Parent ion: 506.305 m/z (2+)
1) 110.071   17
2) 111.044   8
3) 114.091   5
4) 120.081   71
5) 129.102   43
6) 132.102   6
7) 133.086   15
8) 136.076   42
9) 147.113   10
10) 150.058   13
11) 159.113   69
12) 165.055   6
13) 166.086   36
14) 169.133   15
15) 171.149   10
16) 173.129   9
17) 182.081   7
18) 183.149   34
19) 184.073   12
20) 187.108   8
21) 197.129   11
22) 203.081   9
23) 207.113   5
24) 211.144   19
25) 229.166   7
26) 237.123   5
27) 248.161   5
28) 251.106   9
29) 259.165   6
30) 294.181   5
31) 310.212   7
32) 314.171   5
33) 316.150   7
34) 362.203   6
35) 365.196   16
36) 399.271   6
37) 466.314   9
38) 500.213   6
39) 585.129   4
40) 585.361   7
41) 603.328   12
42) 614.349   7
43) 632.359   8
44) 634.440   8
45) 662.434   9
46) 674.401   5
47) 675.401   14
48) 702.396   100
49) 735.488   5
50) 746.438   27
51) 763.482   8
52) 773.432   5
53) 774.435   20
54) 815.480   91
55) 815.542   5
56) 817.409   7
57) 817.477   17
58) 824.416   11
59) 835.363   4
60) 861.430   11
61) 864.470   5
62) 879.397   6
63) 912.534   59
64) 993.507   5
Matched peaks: y1 (150.058), y2 (251.106), y5 (603.328), y6 (702.396), y7 (815.480), y8 (912.534), b2 (197.129), b3 (310.212), b6 (662.434), a2 (169.133), a6 (634.440), int(PLVR) (466.314)
First choice: VPLVRPVTM
Assignment confidence: 99%
Chemical formula: C46H82N12O11S
Share of listed intensity explained: 33%
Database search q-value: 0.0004
Source protein: Cyclic AMP-dependent transcription factor ATF-2 (ATF2, P15336)
Protein's organism: Homo sapiens
Neutral mass: 1010.595 Da

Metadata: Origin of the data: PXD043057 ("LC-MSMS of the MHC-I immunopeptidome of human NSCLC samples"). This sample is of Homo sapiens origin. Sample conditions: material: lung tumor tissue; clinical group: non-small cell lung carcinoma; extract: MHC class I immunoprecipitation (W6/32), eluted peptides. Was there a digestion step? No, the peptides were measured without protease treatment. Instrument of acquisition: orbitrap.